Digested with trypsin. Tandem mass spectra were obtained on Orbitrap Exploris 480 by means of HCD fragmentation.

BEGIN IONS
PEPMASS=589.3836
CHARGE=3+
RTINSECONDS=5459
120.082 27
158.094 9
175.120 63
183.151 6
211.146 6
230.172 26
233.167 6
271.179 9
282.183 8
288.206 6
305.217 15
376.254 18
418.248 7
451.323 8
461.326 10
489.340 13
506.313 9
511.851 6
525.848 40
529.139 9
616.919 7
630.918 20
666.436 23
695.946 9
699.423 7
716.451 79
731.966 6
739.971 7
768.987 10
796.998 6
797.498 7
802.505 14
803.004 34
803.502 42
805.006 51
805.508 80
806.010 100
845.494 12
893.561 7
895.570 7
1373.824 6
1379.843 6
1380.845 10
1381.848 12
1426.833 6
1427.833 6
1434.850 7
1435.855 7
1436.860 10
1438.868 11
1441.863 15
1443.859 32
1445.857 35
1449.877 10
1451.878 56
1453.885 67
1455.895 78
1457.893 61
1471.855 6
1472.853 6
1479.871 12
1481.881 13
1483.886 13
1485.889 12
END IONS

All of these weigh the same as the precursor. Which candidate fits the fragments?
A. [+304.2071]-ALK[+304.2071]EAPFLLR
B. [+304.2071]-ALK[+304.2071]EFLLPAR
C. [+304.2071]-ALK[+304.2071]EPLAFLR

It's C: [+304.2071]-ALK[+304.2071]EPLAFLR. Matches (b and y ions) = 10 for A, 8 for B and 13 for C.

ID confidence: firm, 99%
Fragment matches: 120.08 F immonium, 158.09 y1-NH3, 175.12 y1, 271.18 y2-NH3, 282.18 int(PLA), 288.21 y2, 305.22 cleaved tag, 376.25 b1, 418.25 y3-NH3, 461.33 b3++, 489.34 b2, 506.31 y4, 525.85 b4++, 630.92 b6++, 666.44 b7++, 695.95 y9++, 699.42 y6-NH3, 716.45 y6, 739.97 b8++, 845.49 y7